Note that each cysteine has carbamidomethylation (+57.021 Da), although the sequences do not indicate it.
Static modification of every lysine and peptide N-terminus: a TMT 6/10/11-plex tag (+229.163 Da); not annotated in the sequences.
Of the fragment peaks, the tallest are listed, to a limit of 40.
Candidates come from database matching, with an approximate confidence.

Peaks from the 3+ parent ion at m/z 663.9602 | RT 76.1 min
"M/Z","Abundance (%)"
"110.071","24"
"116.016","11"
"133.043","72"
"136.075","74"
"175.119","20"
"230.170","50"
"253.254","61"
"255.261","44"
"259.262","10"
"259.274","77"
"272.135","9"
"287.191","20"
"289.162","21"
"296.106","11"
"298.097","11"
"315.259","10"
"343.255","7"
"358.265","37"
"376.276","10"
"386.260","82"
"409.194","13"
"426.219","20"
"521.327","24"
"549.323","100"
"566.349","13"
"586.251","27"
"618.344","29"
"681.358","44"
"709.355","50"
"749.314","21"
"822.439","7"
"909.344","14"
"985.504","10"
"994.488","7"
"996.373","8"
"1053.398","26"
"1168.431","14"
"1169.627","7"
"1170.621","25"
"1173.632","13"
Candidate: GVYCLDGSCYCHNR
Posterior probability: 99%
Formula: C79[13C]4H125N24[15N]O26S3; Theoretical neutral mass: 1988.8494 Da; Precursor error: +4.7 ppm; Cleavages seen: 13 of 13; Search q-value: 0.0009; Organism: Mytilus galloprovincialis; Order not fixed by the main ion series: none
Labelled peaks:
  110.07 immonium H
  133.04 immonium C(cam)
  136.08 immonium Y
  175.12 y1+
  230.17 cleaved tag
  272.14 y2-NH3+
  287.19 b1+
  289.16 y2+
  298.10 int CH
  358.27 a2+
  386.26 b2+
  409.19 y3-NH3+
  426.22 y3+
  521.33 a3+
  549.32 b3+
  586.25 y4+
  681.36 a4+
  709.36 b4+
  749.31 y5+
  822.44 b5+
  909.34 y6+
  994.49 b7+
  996.37 y7+
  1053.40 y8+
  1168.43 y9+

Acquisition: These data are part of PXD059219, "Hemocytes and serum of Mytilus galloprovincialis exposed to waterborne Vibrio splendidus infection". The material is from Mytilus galloprovincialis. The sample: run type: fraction series; material: hemocytes; tmt mix: 5 control and 5 Vibrio splendidus infected pools; fraction: high pH fraction 4. Proteins were proteolysed with trypsin. What were the spectra measured on? LTQ Orbitrap Elite.